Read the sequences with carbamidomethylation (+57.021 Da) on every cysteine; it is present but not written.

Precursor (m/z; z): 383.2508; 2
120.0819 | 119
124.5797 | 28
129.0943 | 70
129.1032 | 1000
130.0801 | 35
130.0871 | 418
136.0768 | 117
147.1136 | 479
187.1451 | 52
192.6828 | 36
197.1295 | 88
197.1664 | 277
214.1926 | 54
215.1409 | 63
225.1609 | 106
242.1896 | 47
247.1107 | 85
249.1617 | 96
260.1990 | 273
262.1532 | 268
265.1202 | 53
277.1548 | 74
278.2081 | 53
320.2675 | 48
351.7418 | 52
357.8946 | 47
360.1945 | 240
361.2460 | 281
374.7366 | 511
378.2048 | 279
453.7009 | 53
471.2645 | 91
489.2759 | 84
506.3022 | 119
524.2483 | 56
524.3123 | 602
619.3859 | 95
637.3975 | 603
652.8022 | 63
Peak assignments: 147.1136 -> y1 +K, 260.1990 -> y2 +L, 361.2460 -> y3 +T, 524.3123 -> y4 +Y, 637.3975 -> y5 +L, 242.1896 -> b2 +KL, 506.3022 -> b4 +YT, 619.3859 -> b5 +L, 129.1032 -> y1-H2O, 130.0871 -> y1-NH3, 225.1609 -> b2-NH3, 489.2759 -> b4-NH3, 214.1926 -> a2, 374.7366 -> precursor-NH3^2+, 187.1451 -> internal-TL-CO, 197.1295 -> internal-TL-H2O, 215.1409 -> internal-TL, 247.1107 -> internal-YT-H2O, 249.1617 -> internal-LY-CO, 265.1202 -> internal-YT, 277.1548 -> internal-LY, 360.1945 -> internal-LYT-H2O, 378.2048 -> internal-LYT, 136.0768 -> imm. Y
Peptide candidates:
#1 KLYTLK (almost certain, 99%)
Calculated monoisotopic mass: 764.4796 Da
Taxon: Homo sapiens
Observed mass: 764.487 Da

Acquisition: The sample material stems from Homo sapiens. Digestion protease: trypsin. Fragmentation was done with HCD.